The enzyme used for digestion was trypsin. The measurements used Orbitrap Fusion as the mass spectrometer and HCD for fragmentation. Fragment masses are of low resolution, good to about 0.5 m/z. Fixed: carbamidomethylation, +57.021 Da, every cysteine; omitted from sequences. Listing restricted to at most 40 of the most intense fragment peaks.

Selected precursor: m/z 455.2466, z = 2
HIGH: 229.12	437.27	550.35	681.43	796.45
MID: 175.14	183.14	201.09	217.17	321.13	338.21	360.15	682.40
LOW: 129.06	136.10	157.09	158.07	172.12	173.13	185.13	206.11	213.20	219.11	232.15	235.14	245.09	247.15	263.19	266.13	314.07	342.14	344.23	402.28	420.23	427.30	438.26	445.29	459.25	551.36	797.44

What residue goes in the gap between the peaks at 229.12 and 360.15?
For a gap of 131.03, the match is methionine (M), with residue mass 131.04.

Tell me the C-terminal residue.
Arginine (R)

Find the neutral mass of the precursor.
In daltons, 908.479, from (m/z − 1.00728) × 2.

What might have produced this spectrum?
  LDMIVYR | 99%

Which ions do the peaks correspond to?
175.14: y1+
338.21: y2+
437.27: y3+
550.35: y4+
681.43: y5+
796.45: y6+
229.12: b2+
360.15: b3+
157.09: y1-H2O+
321.13: y2-NH3+
420.23: y3-NH3+
342.14: b3-H2O+
201.09: a2+
445.29: a4+
136.10: Imm-Y
438.26: y3+ 13C
551.36: y4+ 13C
682.40: y5+ 13C
797.44: y6+ 13C

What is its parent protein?
30S ribosomal protein S4 (rpsD, A0ABU5LT24, Sphingomonas sanguinis), residues 96 to 102; it is shared, with other genes numbering 1.

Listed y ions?
y1, y2, y3, y4, y5 and y6.